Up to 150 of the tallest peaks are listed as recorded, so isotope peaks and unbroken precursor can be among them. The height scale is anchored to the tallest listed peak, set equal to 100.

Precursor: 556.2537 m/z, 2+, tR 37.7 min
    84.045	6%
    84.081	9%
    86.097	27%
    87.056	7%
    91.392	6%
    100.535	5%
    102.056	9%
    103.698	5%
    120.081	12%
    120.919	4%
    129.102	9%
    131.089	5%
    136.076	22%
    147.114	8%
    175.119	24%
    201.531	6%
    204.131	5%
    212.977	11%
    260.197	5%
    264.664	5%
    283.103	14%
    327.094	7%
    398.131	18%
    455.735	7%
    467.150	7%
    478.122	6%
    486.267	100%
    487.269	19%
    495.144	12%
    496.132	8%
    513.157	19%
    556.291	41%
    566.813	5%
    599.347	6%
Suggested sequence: [-17.0265]-QGNDDIPVDR [99%]
Modifications: cyclisation to pyroglutamate on the N-terminus
Matched intensity: 57%
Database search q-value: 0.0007
From protein: Large ribosomal subunit protein mL62 (MRPL58, Q3T116)
Position in protein: 67-76
Taxon: Bos taurus
Measured neutral mass: 1110.493 Da
Stretches of unproven order: Q1-N3, P7-D9
Fragment annotation:
| m/z | ion |
|---|---|
| 175.119 | y1+ |
| 486.267 | y4+ |
| 599.347 | y5+ |
| 283.103 | b3+ |
| 398.131 | b4+ |
| 513.157 | b5+ |
| 495.144 | b5-H2O+ |
| 496.132 | b5-NH3+ |
| 84.045 | a1+ |
| 86.097 | immonium L/I |
| 87.056 | immonium N |
| 487.269 | y4+ isotope |

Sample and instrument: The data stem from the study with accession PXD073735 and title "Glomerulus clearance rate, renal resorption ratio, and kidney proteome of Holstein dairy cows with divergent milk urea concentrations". The sample was taken from Bos taurus. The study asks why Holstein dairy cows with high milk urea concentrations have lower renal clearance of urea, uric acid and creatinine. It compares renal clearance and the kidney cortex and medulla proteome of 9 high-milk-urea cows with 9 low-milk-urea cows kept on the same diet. Conditions of this sample: strain: German Holstein; material: kidney cortex and medulla; medium: total mixed ration, 15% crude protein. Protease used: trypsin. These spectra were measured on Q Exactive HF.